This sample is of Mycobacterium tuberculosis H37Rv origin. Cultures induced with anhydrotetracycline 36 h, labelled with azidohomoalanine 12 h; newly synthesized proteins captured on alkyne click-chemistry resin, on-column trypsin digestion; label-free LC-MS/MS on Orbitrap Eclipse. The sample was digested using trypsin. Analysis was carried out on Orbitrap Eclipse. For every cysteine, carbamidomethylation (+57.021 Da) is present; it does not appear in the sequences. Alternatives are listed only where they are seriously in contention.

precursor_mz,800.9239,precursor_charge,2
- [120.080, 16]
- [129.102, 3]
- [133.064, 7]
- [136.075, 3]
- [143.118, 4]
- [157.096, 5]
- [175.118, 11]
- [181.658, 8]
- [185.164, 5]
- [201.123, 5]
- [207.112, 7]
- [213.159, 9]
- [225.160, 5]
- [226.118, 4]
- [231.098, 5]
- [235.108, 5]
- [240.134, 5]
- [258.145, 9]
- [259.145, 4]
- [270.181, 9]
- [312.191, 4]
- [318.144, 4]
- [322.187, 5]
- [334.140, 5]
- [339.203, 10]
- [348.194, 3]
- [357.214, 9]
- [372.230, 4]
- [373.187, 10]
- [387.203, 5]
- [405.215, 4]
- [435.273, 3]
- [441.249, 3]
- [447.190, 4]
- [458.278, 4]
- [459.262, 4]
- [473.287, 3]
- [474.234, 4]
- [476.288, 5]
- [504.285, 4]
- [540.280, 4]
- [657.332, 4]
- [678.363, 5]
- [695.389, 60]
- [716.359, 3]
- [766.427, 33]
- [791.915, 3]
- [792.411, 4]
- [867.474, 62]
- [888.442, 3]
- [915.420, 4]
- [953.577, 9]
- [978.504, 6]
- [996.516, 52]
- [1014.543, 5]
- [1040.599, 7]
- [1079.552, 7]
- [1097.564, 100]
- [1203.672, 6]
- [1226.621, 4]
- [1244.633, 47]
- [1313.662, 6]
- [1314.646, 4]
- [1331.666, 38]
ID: VGLSFTETAPYLFR (0.99)
Modified residues: none
Elemental formula: C76H113N17O21
Monoisotopic mass: 1599.8297 Da
Explained intensity: 82%
Cleavages seen: 11 of 13
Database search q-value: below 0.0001
Protein match: Uncharacterized protein Rv2574 (Rv2574, P9WL87)
Species: Mycobacterium tuberculosis
Identified fragments:
- [120.080, 16] = immonium F
- [129.102, 3] = a2
- [133.064, 7] = n/a
- [136.075, 3] = immonium Y
- [143.118, 4] = n/a
- [157.096, 5] = b2
- [175.118, 11] = y1
- [181.658, 8] = n/a
- [185.164, 5] = n/a
- [201.123, 5] = LS internal
- [207.112, 7] = SF-CO internal
- [213.159, 9] = n/a
- [225.160, 5] = n/a
- [226.118, 4] = n/a
- [231.098, 5] = TE internal
- [235.108, 5] = SF internal
- [240.134, 5] = GLS-H2O internal
- [258.145, 9] = GLS internal
- [259.145, 4] = n/a
- [270.181, 9] = b3
- [312.191, 4] = n/a
- [318.144, 4] = n/a
- [322.187, 5] = y2
- [334.140, 5] = n/a
- [339.203, 10] = b4-H2O
- [348.194, 3] = LSF internal
- [357.214, 9] = b4
- [372.230, 4] = n/a
- [373.187, 10] = n/a
- [387.203, 5] = n/a
- [405.215, 4] = GLSF internal
- [435.273, 3] = y3
- [441.249, 3] = n/a
- [447.190, 4] = n/a
- [458.278, 4] = n/a
- [459.262, 4] = n/a
- [473.287, 3] = n/a
- [474.234, 4] = n/a
- [476.288, 5] = a5
- [504.285, 4] = b5
- [540.280, 4] = y9-H2O++
- [657.332, 4] = y11-H2O++
- [678.363, 5] = y5-NH3
- [695.389, 60] = y5
- [716.359, 3] = b7-H2O
- [766.427, 33] = y6
- [791.915, 3] = p-H2O++
- [792.411, 4] = p-NH3++
- [867.474, 62] = y7
- [888.442, 3] = b9-H2O
- [915.420, 4] = n/a
- [953.577, 9] = n/a
- [978.504, 6] = y8-H2O
- [996.516, 52] = y8
- [1014.543, 5] = n/a
- [1040.599, 7] = n/a
- [1079.552, 7] = y9-H2O
- [1097.564, 100] = y9
- [1203.672, 6] = n/a
- [1226.621, 4] = y10-H2O
- [1244.633, 47] = y10
- [1313.662, 6] = y11-H2O
- [1314.646, 4] = y11-NH3
- [1331.666, 38] = y11